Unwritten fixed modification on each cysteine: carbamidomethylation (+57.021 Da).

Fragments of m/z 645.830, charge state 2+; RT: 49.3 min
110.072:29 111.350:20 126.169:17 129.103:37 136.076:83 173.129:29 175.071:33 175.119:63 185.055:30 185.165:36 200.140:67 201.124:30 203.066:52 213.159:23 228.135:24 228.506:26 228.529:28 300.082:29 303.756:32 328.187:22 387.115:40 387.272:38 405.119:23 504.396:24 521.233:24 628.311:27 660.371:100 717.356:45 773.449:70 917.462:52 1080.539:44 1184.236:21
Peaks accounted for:
ion	m/z
y1 +R	175.119
y3 +IV	387.272
y6 +GTD	660.371
y7 +L	773.449
b2 +DS	203.066
b4 +DS	405.119
b2-H2O	185.055
b3-H2O	300.082
b4-H2O	387.115
a2	175.071
int(DIV)	328.187
Interpretation: DSDSLLGTDIVR 99%
Mods: none
Chemical formula: C53H91N15O22
Intensity explained: 41%
Cleavages seen: 6 of 11
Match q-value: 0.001
Protein: LD30995p (Dmel\CG10098, Q9VI64)
Position in protein: 101-112
Organism: Drosophila melanogaster
Order not shown by the fragments: D1-S2, D3-S4, G7-D9, I10-V11

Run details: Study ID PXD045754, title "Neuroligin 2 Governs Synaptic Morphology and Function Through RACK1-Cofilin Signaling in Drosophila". The sample was sourced from Drosophila melanogaster. Conditions of this sample: extract: affinity pull-down. Proteins were cut into peptides with trypsin. Acquisition details: instrument Q Exactive, fragmentation HCD.